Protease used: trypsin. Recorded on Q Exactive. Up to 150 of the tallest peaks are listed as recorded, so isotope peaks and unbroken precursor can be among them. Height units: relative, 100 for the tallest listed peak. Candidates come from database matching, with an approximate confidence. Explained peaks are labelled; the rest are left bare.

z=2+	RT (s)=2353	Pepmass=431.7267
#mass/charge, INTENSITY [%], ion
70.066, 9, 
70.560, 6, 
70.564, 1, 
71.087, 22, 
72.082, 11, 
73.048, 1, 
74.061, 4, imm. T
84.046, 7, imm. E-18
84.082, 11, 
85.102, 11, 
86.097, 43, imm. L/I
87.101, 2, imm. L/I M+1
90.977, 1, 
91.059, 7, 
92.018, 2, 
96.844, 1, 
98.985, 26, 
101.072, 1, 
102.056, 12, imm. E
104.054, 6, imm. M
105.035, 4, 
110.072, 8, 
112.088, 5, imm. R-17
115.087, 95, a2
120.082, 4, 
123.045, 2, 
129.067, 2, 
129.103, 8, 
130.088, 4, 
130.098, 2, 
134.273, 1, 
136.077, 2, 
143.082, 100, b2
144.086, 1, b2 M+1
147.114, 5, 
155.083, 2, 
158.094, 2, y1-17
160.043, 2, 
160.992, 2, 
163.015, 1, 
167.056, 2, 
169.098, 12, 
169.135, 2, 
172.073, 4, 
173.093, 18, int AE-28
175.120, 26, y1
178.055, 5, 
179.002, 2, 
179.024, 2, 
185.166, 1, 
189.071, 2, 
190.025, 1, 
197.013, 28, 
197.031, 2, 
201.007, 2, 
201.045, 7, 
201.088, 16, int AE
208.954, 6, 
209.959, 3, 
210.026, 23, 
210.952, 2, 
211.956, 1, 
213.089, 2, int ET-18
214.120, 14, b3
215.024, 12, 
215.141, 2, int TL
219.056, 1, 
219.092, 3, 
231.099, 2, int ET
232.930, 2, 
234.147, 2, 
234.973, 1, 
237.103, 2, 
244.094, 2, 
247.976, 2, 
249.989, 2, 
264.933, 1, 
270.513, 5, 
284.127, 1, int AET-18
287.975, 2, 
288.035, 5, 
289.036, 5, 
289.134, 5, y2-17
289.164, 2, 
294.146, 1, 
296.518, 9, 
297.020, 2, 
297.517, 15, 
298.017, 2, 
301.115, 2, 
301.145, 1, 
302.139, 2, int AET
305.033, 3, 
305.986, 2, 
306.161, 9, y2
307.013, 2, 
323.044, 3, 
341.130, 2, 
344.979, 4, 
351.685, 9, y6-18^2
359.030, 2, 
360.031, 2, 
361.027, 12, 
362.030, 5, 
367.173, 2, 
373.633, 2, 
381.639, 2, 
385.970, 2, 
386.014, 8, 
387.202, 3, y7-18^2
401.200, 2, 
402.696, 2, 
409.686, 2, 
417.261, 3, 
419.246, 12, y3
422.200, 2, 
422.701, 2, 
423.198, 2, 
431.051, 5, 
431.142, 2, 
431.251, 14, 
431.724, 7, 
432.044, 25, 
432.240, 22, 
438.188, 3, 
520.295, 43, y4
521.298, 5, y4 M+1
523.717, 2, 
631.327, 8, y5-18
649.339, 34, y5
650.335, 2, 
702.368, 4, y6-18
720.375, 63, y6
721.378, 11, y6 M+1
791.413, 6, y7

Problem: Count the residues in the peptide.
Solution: Residue count: 8.

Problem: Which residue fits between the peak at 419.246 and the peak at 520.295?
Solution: A difference of 101.049 is observed; it matches threonine (T), residue mass 101.048.

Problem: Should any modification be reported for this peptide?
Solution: No reportable modification.

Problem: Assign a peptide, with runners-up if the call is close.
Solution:
1) AAAETLMR (almost certain, 99%)